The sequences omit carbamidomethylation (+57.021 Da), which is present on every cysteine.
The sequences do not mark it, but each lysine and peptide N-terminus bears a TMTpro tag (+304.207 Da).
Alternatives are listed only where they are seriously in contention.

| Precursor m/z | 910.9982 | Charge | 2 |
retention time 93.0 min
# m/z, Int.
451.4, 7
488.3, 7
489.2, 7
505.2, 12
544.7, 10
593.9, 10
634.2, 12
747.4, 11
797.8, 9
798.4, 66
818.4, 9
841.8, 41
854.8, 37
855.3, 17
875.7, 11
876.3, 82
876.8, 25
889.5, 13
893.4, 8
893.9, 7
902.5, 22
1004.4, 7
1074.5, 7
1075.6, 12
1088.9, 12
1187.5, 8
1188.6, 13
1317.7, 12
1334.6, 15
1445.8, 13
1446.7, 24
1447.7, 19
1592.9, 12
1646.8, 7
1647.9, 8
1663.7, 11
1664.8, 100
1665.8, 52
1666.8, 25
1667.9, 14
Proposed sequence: AEEIEQTVEILSR 99%
PTMs: only the fixed ones
Theoretical neutral mass: 1819.9852 Da
Mass error: -1.8 ppm
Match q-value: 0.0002
Protein match: ATP-dependent Clp protease ATP-binding subunit ClpA (KY5_7762c, A0A291QLR8)
Species: Streptomyces formicae
Measured neutral mass: 1819.982 Da
Order taken from the database: T7-E9, L11-S12
Marked peaks:
m/z 488.3: y4+
m/z 505.2: b2+
m/z 634.2: b3+
m/z 747.4: b4+
m/z 876.3: b5+
m/z 1004.4: b6+
m/z 1074.5: y9+
m/z 1187.5: y10+ or b8-NH3+
m/z 1445.8: y12+
m/z 1446.7: b10+
m/z 1447.7: b10+ M+1
m/z 1646.8: b12+
m/z 1647.9: b12+ M+1

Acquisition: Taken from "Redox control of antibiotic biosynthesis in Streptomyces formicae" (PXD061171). organism=Streptomyces formicae. Recorded for this sample: material: whole-cell biomass; medium: SFM agar; time: 5 days growth. Protease used: trypsin. Fragment spectra were generated by CID and measured on Orbitrap Eclipse. Fragments were measured at unit resolution, so match them within 0.5 m/z.